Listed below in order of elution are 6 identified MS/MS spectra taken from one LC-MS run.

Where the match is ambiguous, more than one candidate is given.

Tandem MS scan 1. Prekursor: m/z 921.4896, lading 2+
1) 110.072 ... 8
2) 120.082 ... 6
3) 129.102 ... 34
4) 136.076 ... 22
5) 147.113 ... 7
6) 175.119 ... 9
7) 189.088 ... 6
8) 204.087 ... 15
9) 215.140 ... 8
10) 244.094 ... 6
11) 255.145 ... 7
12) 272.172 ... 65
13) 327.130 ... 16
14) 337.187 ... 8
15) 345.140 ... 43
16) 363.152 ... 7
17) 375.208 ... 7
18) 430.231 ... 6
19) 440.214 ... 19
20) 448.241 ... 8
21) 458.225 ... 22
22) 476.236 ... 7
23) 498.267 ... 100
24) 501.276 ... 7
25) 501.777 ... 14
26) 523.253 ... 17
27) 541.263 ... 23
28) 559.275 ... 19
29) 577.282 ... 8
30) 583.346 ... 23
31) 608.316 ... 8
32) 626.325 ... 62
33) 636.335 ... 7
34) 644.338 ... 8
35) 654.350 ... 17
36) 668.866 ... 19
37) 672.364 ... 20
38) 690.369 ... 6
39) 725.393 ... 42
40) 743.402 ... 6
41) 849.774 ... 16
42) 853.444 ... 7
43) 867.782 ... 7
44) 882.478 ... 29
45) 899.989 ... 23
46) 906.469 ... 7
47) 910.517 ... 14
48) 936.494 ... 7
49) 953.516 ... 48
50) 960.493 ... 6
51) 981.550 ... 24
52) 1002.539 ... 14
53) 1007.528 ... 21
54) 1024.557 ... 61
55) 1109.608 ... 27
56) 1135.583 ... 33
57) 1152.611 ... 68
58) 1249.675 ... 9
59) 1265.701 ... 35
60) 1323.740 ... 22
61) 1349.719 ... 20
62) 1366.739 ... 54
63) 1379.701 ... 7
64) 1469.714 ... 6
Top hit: TSSSITLQAAR[Deamidated]VQPEPR [99%]
Labelled peaks:
1) 110.072 ... 8 = ?
2) 120.082 ... 6 = ?
3) 129.102 ... 34 = ?
4) 136.076 ... 22 = ?
5) 147.113 ... 7 = ?
6) 175.119 ... 9 = y1
7) 189.088 ... 6 = b2
8) 204.087 ... 15 = ?
9) 215.140 ... 8 = IT internal
10) 244.094 ... 6 = ?
11) 255.145 ... 7 = y2-NH3
12) 272.172 ... 65 = y2
13) 327.130 ... 16 = ?
14) 337.187 ... 8 = ?
15) 345.140 ... 43 = b4-H2O
16) 363.152 ... 7 = b4
17) 375.208 ... 7 = ?
18) 430.231 ... 6 = ?
19) 440.214 ... 19 = ?
20) 448.241 ... 8 = a5
21) 458.225 ... 22 = b5-H2O
22) 476.236 ... 7 = b5
23) 498.267 ... 100 = y4
24) 501.276 ... 7 = ?
25) 501.777 ... 14 = ?
26) 523.253 ... 17 = ?
27) 541.263 ... 23 = ?
28) 559.275 ... 19 = b6-H2O
29) 577.282 ... 8 = b6
30) 583.346 ... 23 = ?
31) 608.316 ... 8 = y5-H2O
32) 626.325 ... 62 = y5
33) 636.335 ... 7 = ?
34) 644.338 ... 8 = ?
35) 654.350 ... 17 = ?
36) 668.866 ... 19 = ?
37) 672.364 ... 20 = b7-H2O
38) 690.369 ... 6 = b7
39) 725.393 ... 42 = y6
40) 743.402 ... 6 = ?
41) 849.774 ... 16 = ?
42) 853.444 ... 7 = ?
43) 867.782 ... 7 = ?
44) 882.478 ... 29 = y7
45) 899.989 ... 23 = ?
46) 906.469 ... 7 = ?
47) 910.517 ... 14 = ?
48) 936.494 ... 7 = y8-NH3
49) 953.516 ... 48 = y8
50) 960.493 ... 6 = b10
51) 981.550 ... 24 = ?
52) 1002.539 ... 14 = ?
53) 1007.528 ... 21 = y9-NH3
54) 1024.557 ... 61 = y9
55) 1109.608 ... 27 = ?
56) 1135.583 ... 33 = y10-NH3
57) 1152.611 ... 68 = y10
58) 1249.675 ... 9 = ?
59) 1265.701 ... 35 = y11
60) 1323.740 ... 22 = ?
61) 1349.719 ... 20 = y12-NH3
62) 1366.739 ... 54 = y12
63) 1379.701 ... 7 = ?
64) 1469.714 ... 6 = ?

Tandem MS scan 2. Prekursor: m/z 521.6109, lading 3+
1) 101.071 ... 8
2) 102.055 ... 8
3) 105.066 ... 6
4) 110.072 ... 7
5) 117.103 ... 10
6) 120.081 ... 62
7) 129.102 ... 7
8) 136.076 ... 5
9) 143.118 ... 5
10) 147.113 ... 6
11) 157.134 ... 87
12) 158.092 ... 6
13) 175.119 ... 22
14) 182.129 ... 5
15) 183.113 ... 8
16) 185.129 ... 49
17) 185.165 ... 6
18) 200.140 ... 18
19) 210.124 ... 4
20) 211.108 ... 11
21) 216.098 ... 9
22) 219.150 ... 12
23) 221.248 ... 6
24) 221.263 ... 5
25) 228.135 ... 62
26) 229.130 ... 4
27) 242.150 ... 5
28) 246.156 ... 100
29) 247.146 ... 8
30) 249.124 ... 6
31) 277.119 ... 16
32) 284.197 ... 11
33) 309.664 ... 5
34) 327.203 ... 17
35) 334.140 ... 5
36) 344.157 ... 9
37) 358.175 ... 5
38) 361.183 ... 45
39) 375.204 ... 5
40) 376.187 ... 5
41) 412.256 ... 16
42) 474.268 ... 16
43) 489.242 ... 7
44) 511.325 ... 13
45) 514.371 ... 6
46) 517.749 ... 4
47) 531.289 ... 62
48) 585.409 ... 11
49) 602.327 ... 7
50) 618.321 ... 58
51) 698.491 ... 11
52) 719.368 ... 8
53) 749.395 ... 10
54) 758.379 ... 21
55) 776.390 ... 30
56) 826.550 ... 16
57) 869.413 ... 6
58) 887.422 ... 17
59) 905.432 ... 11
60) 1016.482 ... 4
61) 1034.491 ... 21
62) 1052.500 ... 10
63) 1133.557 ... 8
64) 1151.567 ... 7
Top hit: AIVQVFEGTSGIDAR [99%]
Labelled peaks:
1) 101.071 ... 8 = imm(Q)
2) 102.055 ... 8 = imm(E)
3) 105.066 ... 6 = ?
4) 110.072 ... 7 = ?
5) 117.103 ... 10 = ?
6) 120.081 ... 62 = imm(F)
7) 129.102 ... 7 = ?
8) 136.076 ... 5 = ?
9) 143.118 ... 5 = ?
10) 147.113 ... 6 = ?
11) 157.134 ... 87 = a2
12) 158.092 ... 6 = y1-NH3
13) 175.119 ... 22 = y1
14) 182.129 ... 5 = ?
15) 183.113 ... 8 = ?
16) 185.129 ... 49 = b2
17) 185.165 ... 6 = ?
18) 200.140 ... 18 = VQ-CO internal
19) 210.124 ... 4 = ?
20) 211.108 ... 11 = ?
21) 216.098 ... 9 = ?
22) 219.150 ... 12 = VF-CO internal
23) 221.248 ... 6 = ?
24) 221.263 ... 5 = ?
25) 228.135 ... 62 = VQ internal
26) 229.130 ... 4 = y2-NH3
27) 242.150 ... 5 = ?
28) 246.156 ... 100 = y2
29) 247.146 ... 8 = VF internal
30) 249.124 ... 6 = FE-CO internal
31) 277.119 ... 16 = FE internal
32) 284.197 ... 11 = b3
33) 309.664 ... 5 = y6 2+
34) 327.203 ... 17 = VQV internal
35) 334.140 ... 5 = FEG internal
36) 344.157 ... 9 = y3-NH3
37) 358.175 ... 5 = VFE-H2O internal
38) 361.183 ... 45 = y3
39) 375.204 ... 5 = QVF internal
40) 376.187 ... 5 = VFE internal
41) 412.256 ... 16 = b4
42) 474.268 ... 16 = y4
43) 489.242 ... 7 = ?
44) 511.325 ... 13 = b5
45) 514.371 ... 6 = ?
46) 517.749 ... 4 = y10-H2O 2+
47) 531.289 ... 62 = y5
48) 585.409 ... 11 = ?
49) 602.327 ... 7 = ?
50) 618.321 ... 58 = y6
51) 698.491 ... 11 = ?
52) 719.368 ... 8 = y7
53) 749.395 ... 10 = ?
54) 758.379 ... 21 = y8-H2O
55) 776.390 ... 30 = y8
56) 826.550 ... 16 = ?
57) 869.413 ... 6 = ?
58) 887.422 ... 17 = y9-H2O
59) 905.432 ... 11 = y9
60) 1016.482 ... 4 = ?
61) 1034.491 ... 21 = y10-H2O
62) 1052.500 ... 10 = y10
63) 1133.557 ... 8 = y11-H2O
64) 1151.567 ... 7 = y11

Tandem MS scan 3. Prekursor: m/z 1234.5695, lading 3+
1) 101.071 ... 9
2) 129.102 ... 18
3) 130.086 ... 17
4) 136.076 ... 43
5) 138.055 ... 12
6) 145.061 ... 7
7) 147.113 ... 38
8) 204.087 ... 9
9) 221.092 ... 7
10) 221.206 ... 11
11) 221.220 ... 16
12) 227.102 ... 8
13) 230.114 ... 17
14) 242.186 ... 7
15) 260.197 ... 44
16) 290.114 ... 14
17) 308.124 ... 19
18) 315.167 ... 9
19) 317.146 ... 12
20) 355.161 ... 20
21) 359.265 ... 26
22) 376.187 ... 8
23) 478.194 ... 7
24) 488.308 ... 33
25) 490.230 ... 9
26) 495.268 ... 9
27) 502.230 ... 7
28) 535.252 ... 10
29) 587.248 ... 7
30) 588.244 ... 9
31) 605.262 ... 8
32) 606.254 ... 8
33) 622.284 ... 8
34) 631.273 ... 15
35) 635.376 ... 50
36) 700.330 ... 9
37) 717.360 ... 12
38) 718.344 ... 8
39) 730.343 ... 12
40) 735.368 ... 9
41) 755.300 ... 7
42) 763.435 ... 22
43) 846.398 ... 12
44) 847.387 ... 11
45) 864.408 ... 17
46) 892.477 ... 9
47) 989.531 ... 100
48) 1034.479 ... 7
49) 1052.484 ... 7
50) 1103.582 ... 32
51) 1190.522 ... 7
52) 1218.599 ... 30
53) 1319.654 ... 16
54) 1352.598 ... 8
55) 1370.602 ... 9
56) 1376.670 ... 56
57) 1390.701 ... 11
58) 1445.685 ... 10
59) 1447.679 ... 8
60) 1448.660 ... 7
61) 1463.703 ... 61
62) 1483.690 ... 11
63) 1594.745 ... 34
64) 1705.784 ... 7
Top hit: YGSLNSLESTSSSGIGSYSTQMSGTDNPEQFEVLK picked at isotope +1 [90%]
Labelled peaks:
1) 101.071 ... 9 = imm(Q)
2) 129.102 ... 18 = y1-H2O
3) 130.086 ... 17 = y1-NH3
4) 136.076 ... 43 = imm(Y)
5) 138.055 ... 12 = ?
6) 145.061 ... 7 = GS internal
7) 147.113 ... 38 = y1
8) 204.087 ... 9 = ?
9) 221.092 ... 7 = b2
10) 221.206 ... 11 = ?
11) 221.220 ... 16 = ?
12) 227.102 ... 8 = PE internal
13) 230.114 ... 17 = TQ internal
14) 242.186 ... 7 = y2-H2O
15) 260.197 ... 44 = y2
16) 290.114 ... 14 = b3-H2O
17) 308.124 ... 19 = b3
18) 315.167 ... 9 = SLN internal
19) 317.146 ... 12 = STQ internal
20) 355.161 ... 20 = PEQ internal
21) 359.265 ... 26 = y3
22) 376.187 ... 8 = FEV internal
23) 478.194 ... 7 = ?
24) 488.308 ... 33 = y4
25) 490.230 ... 9 = ?
26) 495.268 ... 9 = y8 2+
27) 502.230 ... 7 = PEQF internal
28) 535.252 ... 10 = b5
29) 587.248 ... 7 = ?
30) 588.244 ... 9 = ?
31) 605.262 ... 8 = b6-NH3
32) 606.254 ... 8 = ?
33) 622.284 ... 8 = b6
34) 631.273 ... 15 = PEQFE internal
35) 635.376 ... 50 = y5
36) 700.330 ... 9 = ?
37) 717.360 ... 12 = b7-H2O
38) 718.344 ... 8 = b7-NH3
39) 730.343 ... 12 = PEQFEV internal
40) 735.368 ... 9 = b7
41) 755.300 ... 7 = ?
42) 763.435 ... 22 = y6
43) 846.398 ... 12 = b8-H2O
44) 847.387 ... 11 = b8-NH3
45) 864.408 ... 17 = b8
46) 892.477 ... 9 = y7
47) 989.531 ... 100 = y8
48) 1034.479 ... 7 = b10-H2O
49) 1052.484 ... 7 = b10
50) 1103.582 ... 32 = y9
51) 1190.522 ... 7 = ?
52) 1218.599 ... 30 = y10
53) 1319.654 ... 16 = y11
54) 1352.598 ... 8 = b14-H2O
55) 1370.602 ... 9 = b14
56) 1376.670 ... 56 = y12
57) 1390.701 ... 11 = ?
58) 1445.685 ... 10 = y13-H2O
59) 1447.679 ... 8 = ?
60) 1448.660 ... 7 = ?
61) 1463.703 ... 61 = y13
62) 1483.690 ... 11 = b15
63) 1594.745 ... 34 = y14
64) 1705.784 ... 7 = y15-NH3

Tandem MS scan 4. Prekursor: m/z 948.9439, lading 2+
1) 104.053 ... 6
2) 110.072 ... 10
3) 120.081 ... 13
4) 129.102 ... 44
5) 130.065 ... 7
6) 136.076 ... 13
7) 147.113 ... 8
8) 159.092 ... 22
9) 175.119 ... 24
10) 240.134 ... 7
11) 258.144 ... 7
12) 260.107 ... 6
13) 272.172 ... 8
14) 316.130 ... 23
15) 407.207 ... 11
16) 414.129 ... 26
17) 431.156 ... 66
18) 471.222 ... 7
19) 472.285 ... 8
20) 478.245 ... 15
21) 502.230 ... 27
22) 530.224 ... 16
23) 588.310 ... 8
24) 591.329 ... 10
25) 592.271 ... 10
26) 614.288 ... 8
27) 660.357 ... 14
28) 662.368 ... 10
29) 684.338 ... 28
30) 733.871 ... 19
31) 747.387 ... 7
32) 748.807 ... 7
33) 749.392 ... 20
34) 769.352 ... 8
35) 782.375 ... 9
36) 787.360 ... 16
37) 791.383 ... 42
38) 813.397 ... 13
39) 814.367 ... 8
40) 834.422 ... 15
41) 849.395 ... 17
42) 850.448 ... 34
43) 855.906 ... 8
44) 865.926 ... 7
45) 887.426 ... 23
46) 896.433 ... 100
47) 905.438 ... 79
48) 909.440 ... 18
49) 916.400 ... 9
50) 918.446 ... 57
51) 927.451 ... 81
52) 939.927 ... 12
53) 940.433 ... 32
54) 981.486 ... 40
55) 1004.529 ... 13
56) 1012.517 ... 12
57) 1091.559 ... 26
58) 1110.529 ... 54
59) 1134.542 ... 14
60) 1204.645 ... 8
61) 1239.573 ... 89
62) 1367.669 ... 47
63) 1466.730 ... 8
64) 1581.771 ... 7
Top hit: WEDVKEEMTSALATMR [99%]
Labelled peaks:
1) 104.053 ... 6 = imm(M)
2) 110.072 ... 10 = ?
3) 120.081 ... 13 = ?
4) 129.102 ... 44 = ?
5) 130.065 ... 7 = ?
6) 136.076 ... 13 = ?
7) 147.113 ... 8 = ?
8) 159.092 ... 22 = imm(W)
9) 175.119 ... 24 = y1
10) 240.134 ... 7 = KE-H2O internal
11) 258.144 ... 7 = KE internal
12) 260.107 ... 6 = ?
13) 272.172 ... 8 = ?
14) 316.130 ... 23 = b2
15) 407.207 ... 11 = y3
16) 414.129 ... 26 = ?
17) 431.156 ... 66 = b3
18) 471.222 ... 7 = ?
19) 472.285 ... 8 = ?
20) 478.245 ... 15 = y4
21) 502.230 ... 27 = a4
22) 530.224 ... 16 = b4
23) 588.310 ... 8 = ?
24) 591.329 ... 10 = y5
25) 592.271 ... 10 = ?
26) 614.288 ... 8 = ?
27) 660.357 ... 14 = ?
28) 662.368 ... 10 = y6
29) 684.338 ... 28 = y12 2+
30) 733.871 ... 19 = y13 2+
31) 747.387 ... 7 = ?
32) 748.807 ... 7 = ?
33) 749.392 ... 20 = y7
34) 769.352 ... 8 = b6-H2O
35) 782.375 ... 9 = y14-H2O 2+
36) 787.360 ... 16 = b6
37) 791.383 ... 42 = y14 2+
38) 813.397 ... 13 = ?
39) 814.367 ... 8 = ?
40) 834.422 ... 15 = ?
41) 849.395 ... 17 = ?
42) 850.448 ... 34 = y8
43) 855.906 ... 8 = y15 2+
44) 865.926 ... 7 = ?
45) 887.426 ... 23 = ?
46) 896.433 ... 100 = ?
47) 905.438 ... 79 = ?
48) 909.440 ... 18 = ?
49) 916.400 ... 9 = b7
50) 918.446 ... 57 = ?
51) 927.451 ... 81 = ?
52) 939.927 ... 12 = ?
53) 940.433 ... 32 = p-NH3 2+
54) 981.486 ... 40 = y9
55) 1004.529 ... 13 = ?
56) 1012.517 ... 12 = ?
57) 1091.559 ... 26 = ?
58) 1110.529 ... 54 = y10
59) 1134.542 ... 14 = ?
60) 1204.645 ... 8 = ?
61) 1239.573 ... 89 = y11
62) 1367.669 ... 47 = y12
63) 1466.730 ... 8 = y13
64) 1581.771 ... 7 = y14

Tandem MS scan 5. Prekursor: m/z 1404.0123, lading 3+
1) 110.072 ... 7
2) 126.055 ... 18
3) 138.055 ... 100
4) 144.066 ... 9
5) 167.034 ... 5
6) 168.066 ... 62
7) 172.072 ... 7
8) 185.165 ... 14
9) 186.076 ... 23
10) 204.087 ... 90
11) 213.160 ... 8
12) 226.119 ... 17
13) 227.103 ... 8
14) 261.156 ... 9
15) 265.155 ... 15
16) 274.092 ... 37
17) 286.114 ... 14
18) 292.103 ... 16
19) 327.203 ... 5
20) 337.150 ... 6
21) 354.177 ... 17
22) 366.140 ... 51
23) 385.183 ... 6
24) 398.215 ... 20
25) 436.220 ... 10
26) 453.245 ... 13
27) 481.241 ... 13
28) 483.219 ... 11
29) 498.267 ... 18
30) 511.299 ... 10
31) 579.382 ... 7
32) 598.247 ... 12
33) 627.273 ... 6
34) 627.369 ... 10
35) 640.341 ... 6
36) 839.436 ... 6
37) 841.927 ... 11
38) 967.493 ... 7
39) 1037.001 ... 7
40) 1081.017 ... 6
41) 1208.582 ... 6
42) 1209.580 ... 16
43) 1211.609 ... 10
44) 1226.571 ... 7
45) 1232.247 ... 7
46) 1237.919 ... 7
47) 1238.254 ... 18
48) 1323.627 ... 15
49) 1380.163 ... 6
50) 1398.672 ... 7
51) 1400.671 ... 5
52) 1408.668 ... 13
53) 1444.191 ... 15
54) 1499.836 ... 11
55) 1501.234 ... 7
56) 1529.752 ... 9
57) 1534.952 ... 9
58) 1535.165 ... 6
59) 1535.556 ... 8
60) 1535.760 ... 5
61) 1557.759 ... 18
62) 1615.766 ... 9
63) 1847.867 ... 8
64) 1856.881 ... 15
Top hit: VLNGNPQQEDGGLAGITEQQSGAFDRWEMIQAQELHNK picked at isotope +1 [85%]
Labelled peaks:
1) 110.072 ... 7 = imm(H)
2) 126.055 ... 18 = ?
3) 138.055 ... 100 = ?
4) 144.066 ... 9 = ?
5) 167.034 ... 5 = ?
6) 168.066 ... 62 = ?
7) 172.072 ... 7 = ?
8) 185.165 ... 14 = a2
9) 186.076 ... 23 = ?
10) 204.087 ... 90 = ?
11) 213.160 ... 8 = b2
12) 226.119 ... 17 = ?
13) 227.103 ... 8 = ?
14) 261.156 ... 9 = y2
15) 265.155 ... 15 = ?
16) 274.092 ... 37 = ?
17) 286.114 ... 14 = NGN internal
18) 292.103 ... 16 = ?
19) 327.203 ... 5 = b3
20) 337.150 ... 6 = ?
21) 354.177 ... 17 = PQQ internal
22) 366.140 ... 51 = ?
23) 385.183 ... 6 = ?
24) 398.215 ... 20 = y3
25) 436.220 ... 10 = ?
26) 453.245 ... 13 = ?
27) 481.241 ... 13 = b5-NH3
28) 483.219 ... 11 = PQQE internal
29) 498.267 ... 18 = b5
30) 511.299 ... 10 = y4
31) 579.382 ... 7 = ?
32) 598.247 ... 12 = PQQED internal
33) 627.273 ... 6 = ?
34) 627.369 ... 10 = ?
35) 640.341 ... 6 = y5
36) 839.436 ... 6 = y7
37) 841.927 ... 11 = y13 2+
38) 967.493 ... 7 = y8
39) 1037.001 ... 7 = y17 2+
40) 1081.017 ... 6 = ?
41) 1208.582 ... 6 = y20 2+
42) 1209.580 ... 16 = ?
43) 1211.609 ... 10 = y10
44) 1226.571 ... 7 = ?
45) 1232.247 ... 7 = ?
46) 1237.919 ... 7 = ?
47) 1238.254 ... 18 = ?
48) 1323.627 ... 15 = y22 2+
49) 1380.163 ... 6 = y23 2+
50) 1398.672 ... 7 = ?
51) 1400.671 ... 5 = ?
52) 1408.668 ... 13 = y24 2+
53) 1444.191 ... 15 = y25 2+
54) 1499.836 ... 11 = ?
55) 1501.234 ... 7 = ?
56) 1529.752 ... 9 = ?
57) 1534.952 ... 9 = ?
58) 1535.165 ... 6 = ?
59) 1535.556 ... 8 = ?
60) 1535.760 ... 5 = ?
61) 1557.759 ... 18 = y28 2+
62) 1615.766 ... 9 = ?
63) 1847.867 ... 8 = y33-NH3 2+
64) 1856.881 ... 15 = ?

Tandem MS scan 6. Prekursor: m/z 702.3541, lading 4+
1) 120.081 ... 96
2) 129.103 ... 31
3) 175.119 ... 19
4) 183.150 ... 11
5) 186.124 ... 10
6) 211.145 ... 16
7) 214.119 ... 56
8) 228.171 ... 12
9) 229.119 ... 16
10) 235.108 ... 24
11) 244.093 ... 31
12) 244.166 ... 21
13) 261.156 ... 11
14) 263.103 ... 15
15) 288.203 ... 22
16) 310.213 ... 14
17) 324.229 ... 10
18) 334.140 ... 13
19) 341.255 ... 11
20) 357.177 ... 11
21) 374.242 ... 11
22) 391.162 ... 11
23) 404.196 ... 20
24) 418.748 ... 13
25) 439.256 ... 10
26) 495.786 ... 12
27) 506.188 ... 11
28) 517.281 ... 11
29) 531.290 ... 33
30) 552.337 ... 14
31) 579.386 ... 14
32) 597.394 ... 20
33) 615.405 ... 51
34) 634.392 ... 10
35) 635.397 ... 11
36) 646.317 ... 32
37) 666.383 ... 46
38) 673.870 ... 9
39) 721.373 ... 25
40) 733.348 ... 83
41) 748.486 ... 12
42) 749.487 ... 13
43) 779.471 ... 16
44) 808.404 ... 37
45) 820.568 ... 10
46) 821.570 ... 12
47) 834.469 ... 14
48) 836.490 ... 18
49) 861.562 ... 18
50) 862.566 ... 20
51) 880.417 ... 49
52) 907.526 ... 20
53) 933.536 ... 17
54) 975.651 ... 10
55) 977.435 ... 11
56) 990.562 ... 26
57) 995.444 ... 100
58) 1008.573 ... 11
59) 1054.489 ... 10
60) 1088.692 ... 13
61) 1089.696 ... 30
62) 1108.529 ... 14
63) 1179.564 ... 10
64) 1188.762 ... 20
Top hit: IPVIENLGATLDQFDAIDFSDNEIR picked at isotope +1 [90%]
Labelled peaks:
1) 120.081 ... 96 = imm(F)
2) 129.103 ... 31 = ?
3) 175.119 ... 19 = y1
4) 183.150 ... 11 = a2
5) 186.124 ... 10 = ?
6) 211.145 ... 16 = b2
7) 214.119 ... 56 = ?
8) 228.171 ... 12 = ?
9) 229.119 ... 16 = LD internal
10) 235.108 ... 24 = FS internal
11) 244.093 ... 31 = EN internal
12) 244.166 ... 21 = ?
13) 261.156 ... 11 = ?
14) 263.103 ... 15 = FD internal
15) 288.203 ... 22 = y2
16) 310.213 ... 14 = b3
17) 324.229 ... 10 = ?
18) 334.140 ... 13 = FDA internal
19) 341.255 ... 11 = ?
20) 357.177 ... 11 = IEN internal
21) 374.242 ... 11 = ?
22) 391.162 ... 11 = DQF internal
23) 404.196 ... 20 = ?
24) 418.748 ... 13 = ?
25) 439.256 ... 10 = PVIE internal
26) 495.786 ... 12 = ?
27) 506.188 ... 11 = DQFD internal
28) 517.281 ... 11 = ?
29) 531.290 ... 33 = y4
30) 552.337 ... 14 = b5
31) 579.386 ... 14 = ?
32) 597.394 ... 20 = ?
33) 615.405 ... 51 = ?
34) 634.392 ... 10 = ?
35) 635.397 ... 11 = ?
36) 646.317 ... 32 = y5
37) 666.383 ... 46 = b6
38) 673.870 ... 9 = ?
39) 721.373 ... 25 = ?
40) 733.348 ... 83 = y6
41) 748.486 ... 12 = ?
42) 749.487 ... 13 = ?
43) 779.471 ... 16 = b7
44) 808.404 ... 37 = ?
45) 820.568 ... 10 = ?
46) 821.570 ... 12 = ?
47) 834.469 ... 14 = ?
48) 836.490 ... 18 = b8
49) 861.562 ... 18 = ?
50) 862.566 ... 20 = ?
51) 880.417 ... 49 = y7
52) 907.526 ... 20 = b9
53) 933.536 ... 17 = ?
54) 975.651 ... 10 = ?
55) 977.435 ... 11 = y8-H2O
56) 990.562 ... 26 = b10-H2O
57) 995.444 ... 100 = y8
58) 1008.573 ... 11 = b10
59) 1054.489 ... 10 = ?
60) 1088.692 ... 13 = ?
61) 1089.696 ... 30 = ?
62) 1108.529 ... 14 = y9
63) 1179.564 ... 10 = y10
64) 1188.762 ... 20 = ?
Probably mixed in: VKLPIIGVVENMSGFIC[Carbamidomethyl]PK/3 at m/z 701.06, with 228.17 -> b2, 244.17 -> y2, 341.26 -> b3, 404.20 -> y3, 517.28 -> y4, 721.37 -> y6, 808.40 -> y7, 820.57 -> b8

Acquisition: Organism of origin: Homo sapiens. The sample: material: kidney tissue; method: LC-MS/MS, Q Exactive HF. The digesting enzyme was trypsin. Peptide fragmentation: HCD.